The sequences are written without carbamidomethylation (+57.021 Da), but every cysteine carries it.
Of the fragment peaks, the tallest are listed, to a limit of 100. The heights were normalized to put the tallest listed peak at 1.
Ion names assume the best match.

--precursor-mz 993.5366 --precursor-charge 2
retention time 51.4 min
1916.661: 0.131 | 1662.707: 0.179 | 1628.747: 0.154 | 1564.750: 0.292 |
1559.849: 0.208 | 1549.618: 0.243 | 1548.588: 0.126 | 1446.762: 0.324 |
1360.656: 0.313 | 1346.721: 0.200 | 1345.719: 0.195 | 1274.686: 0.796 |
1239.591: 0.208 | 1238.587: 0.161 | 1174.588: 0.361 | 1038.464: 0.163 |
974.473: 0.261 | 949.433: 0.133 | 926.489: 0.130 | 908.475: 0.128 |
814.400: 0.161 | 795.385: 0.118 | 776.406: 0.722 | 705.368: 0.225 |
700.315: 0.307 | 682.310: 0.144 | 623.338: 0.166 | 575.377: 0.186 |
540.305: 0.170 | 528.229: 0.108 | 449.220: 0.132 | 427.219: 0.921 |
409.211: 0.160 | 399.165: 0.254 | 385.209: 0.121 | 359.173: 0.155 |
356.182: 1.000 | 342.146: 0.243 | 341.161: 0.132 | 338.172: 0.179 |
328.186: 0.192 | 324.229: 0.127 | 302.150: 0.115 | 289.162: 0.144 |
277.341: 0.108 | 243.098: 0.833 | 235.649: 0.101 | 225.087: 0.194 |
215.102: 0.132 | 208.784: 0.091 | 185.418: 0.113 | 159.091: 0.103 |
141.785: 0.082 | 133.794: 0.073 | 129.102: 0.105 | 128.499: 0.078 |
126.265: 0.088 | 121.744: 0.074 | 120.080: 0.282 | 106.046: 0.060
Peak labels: 575.377: y(5) | 1274.686: y(12) | 1345.719: y(13) +A | 1446.762: y(14) +T | 1559.849: y(15) +I | 243.098: b(2) +[Acetyl]-EA | 356.182: b(3) +I | 427.219: b(4) +A | 540.305: b(5) +I | 129.102: y(1)-H2O | 225.087: b(2)-H2O | 338.172: b(3)-H2O | 409.211: b(4)-H2O | 623.338: b(6)-H2O | 215.102: a(2) | 328.186: a(3) | 528.229: internal PVSDE | 1346.721: y(13) iso1
First choice: [Acetyl]-EAIAITAPVSDETAIITTK, doubtful

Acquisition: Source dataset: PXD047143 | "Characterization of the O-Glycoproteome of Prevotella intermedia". The biological material was derived from Prevotella intermedia ATCC 25611 = DSM 20706. The sample: strain: ATCC 25611. Peptides were produced with trypsin as the protease. Spectra from Orbitrap Fusion Lumos.